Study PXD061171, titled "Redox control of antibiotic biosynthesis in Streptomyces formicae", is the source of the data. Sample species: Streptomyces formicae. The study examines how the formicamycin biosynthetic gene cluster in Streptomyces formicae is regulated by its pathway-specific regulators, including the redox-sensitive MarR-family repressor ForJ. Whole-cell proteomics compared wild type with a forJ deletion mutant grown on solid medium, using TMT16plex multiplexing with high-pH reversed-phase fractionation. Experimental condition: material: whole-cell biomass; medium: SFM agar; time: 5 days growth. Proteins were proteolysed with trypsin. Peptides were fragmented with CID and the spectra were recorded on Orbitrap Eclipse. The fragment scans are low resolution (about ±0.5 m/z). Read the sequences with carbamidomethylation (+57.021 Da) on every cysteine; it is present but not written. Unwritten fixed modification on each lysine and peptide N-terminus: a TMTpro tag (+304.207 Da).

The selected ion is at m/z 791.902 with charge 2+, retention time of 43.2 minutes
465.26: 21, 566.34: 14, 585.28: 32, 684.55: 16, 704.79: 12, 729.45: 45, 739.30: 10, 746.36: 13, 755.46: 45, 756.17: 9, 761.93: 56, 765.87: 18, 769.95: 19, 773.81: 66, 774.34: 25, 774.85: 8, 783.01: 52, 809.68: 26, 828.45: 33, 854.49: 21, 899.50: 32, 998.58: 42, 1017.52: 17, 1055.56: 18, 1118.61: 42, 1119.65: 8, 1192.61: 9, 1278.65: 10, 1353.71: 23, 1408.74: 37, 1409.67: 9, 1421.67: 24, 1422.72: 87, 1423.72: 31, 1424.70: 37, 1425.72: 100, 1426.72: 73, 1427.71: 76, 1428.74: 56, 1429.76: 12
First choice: CTYVAVGHSER
Certainty: 99%
Competing matches: none in contention
PTMs: only the fixed ones | Cleavages seen: 9 of 10 | Protein match: Triosephosphate isomerase (tpiA, A0A291Q5X7) | Residues: 97-107 | Taxon: Streptomyces formicae | Residues the ladder does not order: S9-E10
Ions assigned: {"b1": 465.26, "b2": 566.34, "y5": 585.28, "y6": 684.55, "b10^2": 704.79, "b3": 729.45, "y7": 755.46, "prec-H2O^2": 783.01, "b4": 828.45, "y8": 854.49, "b5": 899.50, "b6": 998.58, "y9": 1017.52, "b7": 1055.56, "y10": 1118.61, "y10+i": 1119.65, "b8": 1192.61, "b10": 1408.74, "b10+i": 1409.67}